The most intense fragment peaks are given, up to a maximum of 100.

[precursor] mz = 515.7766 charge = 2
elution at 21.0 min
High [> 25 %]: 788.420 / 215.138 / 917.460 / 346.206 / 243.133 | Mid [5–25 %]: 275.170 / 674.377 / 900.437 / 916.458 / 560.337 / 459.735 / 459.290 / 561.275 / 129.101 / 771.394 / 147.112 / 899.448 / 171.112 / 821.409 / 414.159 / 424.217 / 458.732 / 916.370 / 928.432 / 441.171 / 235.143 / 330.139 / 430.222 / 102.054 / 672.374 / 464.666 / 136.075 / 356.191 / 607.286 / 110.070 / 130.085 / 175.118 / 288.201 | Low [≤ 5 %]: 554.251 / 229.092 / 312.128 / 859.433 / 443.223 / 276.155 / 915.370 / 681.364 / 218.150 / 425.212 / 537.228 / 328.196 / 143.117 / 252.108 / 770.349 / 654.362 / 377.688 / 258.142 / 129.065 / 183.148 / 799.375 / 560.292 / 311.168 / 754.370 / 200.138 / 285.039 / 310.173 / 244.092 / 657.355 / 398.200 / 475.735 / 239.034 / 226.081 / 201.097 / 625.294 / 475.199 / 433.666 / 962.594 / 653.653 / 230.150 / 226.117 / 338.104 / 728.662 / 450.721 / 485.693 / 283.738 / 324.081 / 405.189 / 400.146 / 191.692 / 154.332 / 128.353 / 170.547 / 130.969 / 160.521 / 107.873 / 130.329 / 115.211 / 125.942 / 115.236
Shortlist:
- IENNTIAGAK [99%]
Modified residues: none
Elemental formula: C43H75N13O16
Matched intensity: 63%
Backbone bonds with an ion: 9 of 9
From protein: 4Fe-4S ferredoxin, iron-sulfur binding domain protein (Fjoh_1635, A5FJF2)
Residues the ladder does not order: none
Fragment assignments: {"y1": 147.112, "y2": 218.150, "y3": 275.170, "y4": 346.206, "y5": 459.290, "y5++": 230.150, "y6": 560.337, "y7": 674.377, "y8": 788.420, "y9": 917.460, "b2": 243.133, "y1-H2O": 129.101, "y1-NH3": 130.085, "y2-H2O": 200.138, "y3-NH3": 258.142, "y4-H2O": 328.196, "y7-NH3": 657.355, "y8-NH3": 771.394, "y9-H2O": 899.448, "y9-NH3": 900.437, "y9-NH3++": 450.721, "b5-H2O": 554.251, "a2": 215.138, "internal AG": 129.065, "internal NN-CO": 201.097, "internal EN-H2O": 226.081, "internal NN": 229.092, "internal EN": 244.092, "internal NNT-H2O": 312.128, "internal NNT": 330.139, "internal NNTI": 443.223, "E immonium": 102.054}
Looks chimeric with: IGANIHNYK (2+), giving b2 171.112, y2 310.173, b4 356.191, y3 424.217, y4 561.275, y7 859.433, y8 916.458

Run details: The sample was prepared from Flavobacterium johnsoniae UW101. The sample: strain: UW101; material: soluble fraction; extract: SDS-PAGE gel bands, trypsin digest. Enzyme used for proteolysis: trypsin. These spectra were measured on Orbitrap Fusion Lumos.